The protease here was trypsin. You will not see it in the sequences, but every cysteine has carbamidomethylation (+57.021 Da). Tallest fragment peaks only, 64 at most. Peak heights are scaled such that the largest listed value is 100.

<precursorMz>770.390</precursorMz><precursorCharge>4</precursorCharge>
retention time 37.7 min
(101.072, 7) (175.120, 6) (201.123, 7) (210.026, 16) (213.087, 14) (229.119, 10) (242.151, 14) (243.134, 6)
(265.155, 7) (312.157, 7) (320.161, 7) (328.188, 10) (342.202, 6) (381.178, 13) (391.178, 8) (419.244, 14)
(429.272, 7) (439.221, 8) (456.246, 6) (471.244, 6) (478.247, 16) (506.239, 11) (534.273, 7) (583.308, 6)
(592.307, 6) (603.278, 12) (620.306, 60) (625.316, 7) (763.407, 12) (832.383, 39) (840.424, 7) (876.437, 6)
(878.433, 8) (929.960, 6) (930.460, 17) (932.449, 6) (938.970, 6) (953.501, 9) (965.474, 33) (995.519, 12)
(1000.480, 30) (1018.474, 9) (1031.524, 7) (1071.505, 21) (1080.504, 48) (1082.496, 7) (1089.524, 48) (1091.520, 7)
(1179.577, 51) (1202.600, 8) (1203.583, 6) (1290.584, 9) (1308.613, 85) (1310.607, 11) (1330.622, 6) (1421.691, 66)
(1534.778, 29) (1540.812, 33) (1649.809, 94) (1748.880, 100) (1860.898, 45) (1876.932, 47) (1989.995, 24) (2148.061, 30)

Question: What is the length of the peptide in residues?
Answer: Peptide length = 27 residues.

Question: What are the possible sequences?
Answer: KDNYVPDVSALQVDLIEVDSDTKDMLR (firm)

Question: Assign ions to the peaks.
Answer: 101.07 is Imm-Q, 175.12 is y1, 201.12 is int. DL-CO, 213.09 is int. PD, 229.12 is int. DL, 242.15 is int. LQ, 243.13 is int. IE, 312.16 is int. VPD, 328.19 is int. VDL, 342.20 is int. DLI, 419.24 is y3, 456.25 is int. LQVD, 471.24 is int. DLIE, 534.27 is y4, 583.31 is int. PDVSAL, 592.31 is a5, 603.28 is b5-NH3, 620.31 is b5, 763.41 is y6, 832.38 is b7, 878.43 is y7, 929.96 is y16-H2O²⁺, 930.46 is y16-NH3²⁺, 938.97 is y16²⁺, 965.47 is y8, 995.52 is y17²⁺, 1000.48 is b9-H2O, 1018.47 is b9, 1071.51 is b10-H2O, 1080.50 is y9, 1089.52 is b10, 1179.58 is y10, 1202.60 is b11, 1290.58 is y11-H2O, 1308.61 is y11, 1421.69 is y12, 1534.78 is y13, 1649.81 is y14, 1748.88 is y15, 1876.93 is y16, 1990.00 is y17, 2148.06 is y19

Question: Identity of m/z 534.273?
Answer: m/z: 534.273 | Ion: y4 | Description: the last 4 residues (DMLR), charge 1+